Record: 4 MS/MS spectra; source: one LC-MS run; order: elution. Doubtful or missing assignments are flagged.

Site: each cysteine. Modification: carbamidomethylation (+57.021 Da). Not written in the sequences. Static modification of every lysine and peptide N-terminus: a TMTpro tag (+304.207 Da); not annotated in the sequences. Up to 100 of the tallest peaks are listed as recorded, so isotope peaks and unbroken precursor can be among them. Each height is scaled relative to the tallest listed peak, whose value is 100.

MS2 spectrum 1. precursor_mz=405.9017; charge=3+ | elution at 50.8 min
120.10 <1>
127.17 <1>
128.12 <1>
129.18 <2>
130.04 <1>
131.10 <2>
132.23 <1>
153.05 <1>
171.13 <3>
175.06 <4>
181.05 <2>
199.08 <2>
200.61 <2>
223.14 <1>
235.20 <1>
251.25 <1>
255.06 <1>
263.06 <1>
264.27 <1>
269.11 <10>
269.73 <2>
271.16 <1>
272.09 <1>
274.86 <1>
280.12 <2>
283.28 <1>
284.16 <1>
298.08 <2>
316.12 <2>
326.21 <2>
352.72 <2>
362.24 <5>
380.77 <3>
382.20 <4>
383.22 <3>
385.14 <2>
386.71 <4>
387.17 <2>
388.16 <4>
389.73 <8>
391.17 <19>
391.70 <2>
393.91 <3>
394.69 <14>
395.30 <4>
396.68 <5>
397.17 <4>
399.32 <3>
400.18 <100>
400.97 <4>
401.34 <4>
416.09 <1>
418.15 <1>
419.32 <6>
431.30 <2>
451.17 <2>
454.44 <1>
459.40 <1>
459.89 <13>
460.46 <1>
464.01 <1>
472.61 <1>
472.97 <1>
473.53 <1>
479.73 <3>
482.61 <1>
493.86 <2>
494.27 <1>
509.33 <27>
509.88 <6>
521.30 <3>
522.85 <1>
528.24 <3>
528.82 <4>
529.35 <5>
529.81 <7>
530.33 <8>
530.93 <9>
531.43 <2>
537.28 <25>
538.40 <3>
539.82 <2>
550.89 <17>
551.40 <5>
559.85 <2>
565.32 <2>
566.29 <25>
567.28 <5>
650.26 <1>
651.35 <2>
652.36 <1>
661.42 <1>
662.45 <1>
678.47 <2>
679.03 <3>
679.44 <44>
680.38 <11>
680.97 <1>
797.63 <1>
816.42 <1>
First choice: NFLHPQR
Confidence: 99%
Precursor error: -1.0 ppm | Share of listed intensity explained: 50%
Fragment annotation:
mz,ion
175.06,y1
269.11,y4²⁺
382.20,y3-H2O
391.17,a1
399.32,y6²⁺
400.18,y3
419.32,b1
521.30,b6²⁺
537.28,y4
566.29,b2
567.28,b2 13C
679.44,b3
680.38,b3 13C

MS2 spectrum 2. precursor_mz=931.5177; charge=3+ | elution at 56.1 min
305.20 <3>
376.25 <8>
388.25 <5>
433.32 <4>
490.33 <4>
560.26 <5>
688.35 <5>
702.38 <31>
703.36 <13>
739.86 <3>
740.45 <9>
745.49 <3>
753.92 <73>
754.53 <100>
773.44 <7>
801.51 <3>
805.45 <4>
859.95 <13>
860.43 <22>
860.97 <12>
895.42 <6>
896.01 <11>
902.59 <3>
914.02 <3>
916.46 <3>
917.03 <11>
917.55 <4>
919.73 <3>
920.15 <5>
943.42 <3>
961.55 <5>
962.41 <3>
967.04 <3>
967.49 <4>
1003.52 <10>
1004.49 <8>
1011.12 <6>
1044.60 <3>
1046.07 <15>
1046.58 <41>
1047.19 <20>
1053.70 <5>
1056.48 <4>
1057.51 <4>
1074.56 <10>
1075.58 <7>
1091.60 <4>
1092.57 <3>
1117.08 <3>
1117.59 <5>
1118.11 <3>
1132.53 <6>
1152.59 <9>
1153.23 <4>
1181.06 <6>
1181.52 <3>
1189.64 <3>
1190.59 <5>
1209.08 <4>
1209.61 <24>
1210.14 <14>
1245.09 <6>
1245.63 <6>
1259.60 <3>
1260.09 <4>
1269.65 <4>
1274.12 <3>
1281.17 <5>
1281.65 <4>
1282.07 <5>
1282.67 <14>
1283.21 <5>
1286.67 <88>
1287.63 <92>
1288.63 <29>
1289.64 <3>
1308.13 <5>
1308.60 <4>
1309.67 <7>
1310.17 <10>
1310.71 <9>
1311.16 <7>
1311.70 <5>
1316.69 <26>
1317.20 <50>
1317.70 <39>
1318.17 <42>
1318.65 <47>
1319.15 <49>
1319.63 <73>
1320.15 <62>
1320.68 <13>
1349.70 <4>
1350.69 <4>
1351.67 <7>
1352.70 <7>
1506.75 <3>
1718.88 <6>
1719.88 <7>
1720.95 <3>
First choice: AGGPDASTIKPGETTIQGQVTR
Confidence: 99%
Precursor error: -0.4 ppm | Share of listed intensity explained: 32%
Fragment annotation:
mz,ion
376.25,b1
433.32,b2
490.33,b3
560.26,y5
688.35,y6
702.38,b5
703.36,b5 13C
753.92,b10²⁺
773.44,b6
801.51,y7
859.95,y13²⁺
860.43,b7
902.59,y8
916.46,y14²⁺
943.42,b8-H2O
961.55,b8
962.41,b8 13C
967.04,y15²⁺
1003.52,y9
1004.49,y9 13C
1046.58,y17²⁺
1056.48,b9-H2O
1057.51,b9-H2O 13C
1074.56,b9
1075.58,b9 13C
1117.08,b17²⁺
1132.53,y10
1152.59,y19²⁺
1189.64,y11
1210.14,b19²⁺
1286.67,y12
1310.17,b21²⁺
1506.75,b10
1718.88,y13
1719.88,y13 13C

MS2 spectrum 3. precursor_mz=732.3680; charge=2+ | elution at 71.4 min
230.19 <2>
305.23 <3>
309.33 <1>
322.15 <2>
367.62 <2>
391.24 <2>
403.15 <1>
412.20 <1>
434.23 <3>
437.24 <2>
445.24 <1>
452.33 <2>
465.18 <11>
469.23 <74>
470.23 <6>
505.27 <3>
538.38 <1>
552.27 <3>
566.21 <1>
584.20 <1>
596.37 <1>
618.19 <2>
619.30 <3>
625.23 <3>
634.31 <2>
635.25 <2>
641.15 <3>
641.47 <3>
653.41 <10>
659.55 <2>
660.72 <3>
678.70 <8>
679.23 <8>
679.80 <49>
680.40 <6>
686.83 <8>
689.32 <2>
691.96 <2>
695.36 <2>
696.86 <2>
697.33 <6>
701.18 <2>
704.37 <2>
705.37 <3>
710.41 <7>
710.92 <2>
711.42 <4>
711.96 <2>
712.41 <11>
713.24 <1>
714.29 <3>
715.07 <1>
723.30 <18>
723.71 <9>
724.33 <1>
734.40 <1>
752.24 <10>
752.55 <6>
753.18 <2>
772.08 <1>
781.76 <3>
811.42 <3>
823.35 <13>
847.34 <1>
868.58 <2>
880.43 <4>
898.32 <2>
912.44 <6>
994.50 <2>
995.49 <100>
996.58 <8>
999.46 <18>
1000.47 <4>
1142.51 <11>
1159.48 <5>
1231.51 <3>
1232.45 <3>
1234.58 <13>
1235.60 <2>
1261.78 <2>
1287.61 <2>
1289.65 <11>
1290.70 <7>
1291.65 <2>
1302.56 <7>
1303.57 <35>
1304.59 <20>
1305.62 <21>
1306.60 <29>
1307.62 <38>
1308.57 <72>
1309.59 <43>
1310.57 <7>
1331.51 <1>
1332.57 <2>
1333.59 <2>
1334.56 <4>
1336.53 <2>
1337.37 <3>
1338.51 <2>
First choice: CSTVAGDFFR
Confidence: 99%
Precursor error: +1.0 ppm | Share of listed intensity explained: 40%
Fragment annotation:
mz,ion
305.23,y2-NH3
322.15,y2
437.24,a1
465.18,b1
469.23,y3
470.23,y3 13C
552.27,b2
625.23,a3
635.25,b3-H2O
653.41,b3
695.36,y6-NH3
712.41,y6
713.24,y6 13C
723.30,parent-H2O²⁺
752.24,b4
811.42,y7
823.35,b5
880.43,b6
912.44,y8
995.49,b7
996.58,b7 13C
999.46,y9
1000.47,y9 13C
1142.51,b8
1289.65,b9
1290.70,b9 13C

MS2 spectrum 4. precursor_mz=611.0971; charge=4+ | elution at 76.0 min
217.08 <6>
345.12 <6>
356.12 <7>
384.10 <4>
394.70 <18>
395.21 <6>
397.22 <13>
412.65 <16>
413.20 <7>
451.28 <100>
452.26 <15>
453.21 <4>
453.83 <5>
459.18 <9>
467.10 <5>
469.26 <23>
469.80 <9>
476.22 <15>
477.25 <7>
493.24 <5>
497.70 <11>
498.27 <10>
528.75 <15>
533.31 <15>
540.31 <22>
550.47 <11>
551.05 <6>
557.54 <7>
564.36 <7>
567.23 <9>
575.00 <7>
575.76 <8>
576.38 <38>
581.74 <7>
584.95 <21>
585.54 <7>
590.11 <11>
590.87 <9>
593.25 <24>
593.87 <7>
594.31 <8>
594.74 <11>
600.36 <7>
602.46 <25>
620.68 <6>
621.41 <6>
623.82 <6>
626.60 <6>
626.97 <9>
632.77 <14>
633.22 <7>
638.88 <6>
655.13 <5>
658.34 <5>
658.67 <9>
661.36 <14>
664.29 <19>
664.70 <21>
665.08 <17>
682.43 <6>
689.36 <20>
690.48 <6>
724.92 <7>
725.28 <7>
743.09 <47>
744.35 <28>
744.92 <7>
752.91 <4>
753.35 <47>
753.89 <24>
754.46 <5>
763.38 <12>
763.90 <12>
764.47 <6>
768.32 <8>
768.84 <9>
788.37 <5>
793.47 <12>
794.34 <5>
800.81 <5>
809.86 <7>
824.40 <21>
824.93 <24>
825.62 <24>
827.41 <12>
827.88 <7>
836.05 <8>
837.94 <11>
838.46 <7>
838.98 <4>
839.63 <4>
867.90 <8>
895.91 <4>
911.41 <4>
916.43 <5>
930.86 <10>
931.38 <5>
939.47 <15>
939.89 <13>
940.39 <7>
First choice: AGQQVQYTLNQLDGGLK
Confidence: 50%
Alternatives: AGQQVQYTLNQIDGGLK (50%)
The sequence fits with Ile and with Leu.
Fragment annotation for the leading candidate:
mz,ion
451.28,y1
452.26,y1 13C
533.31,a3
564.36,y2
575.00,y8²⁺
621.41,y3
661.36,y4-NH3 or a4
689.36,b4
690.48,b4 13C
763.38,y11²⁺
788.37,b5
793.47,y5
794.34,y5 13C
824.93,b12²⁺
827.41,y12²⁺
916.43,b6
939.47,b15²⁺

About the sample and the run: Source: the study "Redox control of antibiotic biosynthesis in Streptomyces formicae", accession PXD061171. The biological source of the sample is Streptomyces formicae. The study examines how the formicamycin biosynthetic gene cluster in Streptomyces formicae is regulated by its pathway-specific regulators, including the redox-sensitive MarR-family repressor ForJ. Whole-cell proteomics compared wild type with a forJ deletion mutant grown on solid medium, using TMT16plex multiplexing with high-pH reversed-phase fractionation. Conditions of this sample: material: whole-cell biomass; medium: SFM agar; time: 5 days growth. Protein digestion was performed with trypsin. The spectra come from Orbitrap Eclipse, and fragmentation was by CID. Fragments were measured at unit resolution, so match them within 0.5 m/z.